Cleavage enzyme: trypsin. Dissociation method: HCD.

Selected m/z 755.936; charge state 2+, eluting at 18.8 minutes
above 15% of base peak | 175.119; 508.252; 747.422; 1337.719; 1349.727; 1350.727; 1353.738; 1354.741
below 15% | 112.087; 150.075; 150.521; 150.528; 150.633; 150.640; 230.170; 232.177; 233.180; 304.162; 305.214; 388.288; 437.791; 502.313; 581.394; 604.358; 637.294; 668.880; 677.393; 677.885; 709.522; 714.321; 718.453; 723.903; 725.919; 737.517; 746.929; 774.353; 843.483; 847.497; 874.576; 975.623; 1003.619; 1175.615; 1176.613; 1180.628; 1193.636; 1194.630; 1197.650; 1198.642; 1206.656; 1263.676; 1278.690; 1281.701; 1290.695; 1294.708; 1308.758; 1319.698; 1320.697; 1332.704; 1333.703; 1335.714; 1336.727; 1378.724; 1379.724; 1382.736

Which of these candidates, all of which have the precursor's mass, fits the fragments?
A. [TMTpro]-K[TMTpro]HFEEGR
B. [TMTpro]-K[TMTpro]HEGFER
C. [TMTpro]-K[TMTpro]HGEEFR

The answer is B. Matching the b and y ions to the spectrum gives 7 for A, 10 for B and 7 for C.

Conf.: 0.99
Assignments: 508.252 y4; 175.119 y1; 747.422 precursor-NH3++; 774.353 y6; 737.517 b1; 1003.619 b3; 637.294 y5; 746.929 precursor-H2O++; 305.214 tag ion; 668.880 b6++; 874.576 b2; 112.087 immonium R-NH3; 604.358 b5++; 709.522 a1; 975.623 a3; 304.162 y2